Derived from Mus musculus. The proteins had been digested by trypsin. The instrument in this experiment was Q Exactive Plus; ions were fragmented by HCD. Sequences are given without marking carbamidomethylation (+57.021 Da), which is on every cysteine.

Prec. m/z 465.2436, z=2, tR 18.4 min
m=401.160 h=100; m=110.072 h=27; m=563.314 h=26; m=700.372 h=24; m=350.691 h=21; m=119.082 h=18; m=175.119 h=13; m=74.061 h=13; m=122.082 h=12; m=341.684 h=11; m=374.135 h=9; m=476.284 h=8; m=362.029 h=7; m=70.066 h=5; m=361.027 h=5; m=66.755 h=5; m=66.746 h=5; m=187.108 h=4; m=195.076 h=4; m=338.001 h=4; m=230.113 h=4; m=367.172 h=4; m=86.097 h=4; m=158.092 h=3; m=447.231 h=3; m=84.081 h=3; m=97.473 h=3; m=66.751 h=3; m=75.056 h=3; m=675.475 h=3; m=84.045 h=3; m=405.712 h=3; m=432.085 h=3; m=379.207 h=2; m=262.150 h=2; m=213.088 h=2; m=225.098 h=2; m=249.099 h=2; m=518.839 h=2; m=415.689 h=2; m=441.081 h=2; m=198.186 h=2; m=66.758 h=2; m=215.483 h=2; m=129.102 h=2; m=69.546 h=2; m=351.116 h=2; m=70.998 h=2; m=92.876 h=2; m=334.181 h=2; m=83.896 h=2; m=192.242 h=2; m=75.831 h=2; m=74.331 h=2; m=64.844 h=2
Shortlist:
* TQHSTLSR - 95%
PTMs: none
Calculated mass: 928.4726 Da
Precursor neutral mass: 928.473 Da
Order not shown by the fragments: T1-Q2, T5-L6
Peak assignments:
* 110.072 = Imm-H
* 563.314 = y5
* 700.372 = y6
* 350.691 = y6++
* 175.119 = y1
* 74.061 = a1
* 341.684 = y6-H2O++
* 476.284 = y4
* 230.113 = b2
* 367.172 = b3
* 86.097 = Imm-L/I
* 158.092 = y1-NH3
* 84.045 = Imm-Q-NH3
* 405.712 = y7-H2O++
* 262.150 = y2
* 213.088 = b2-NH3
* 225.098 = HS internal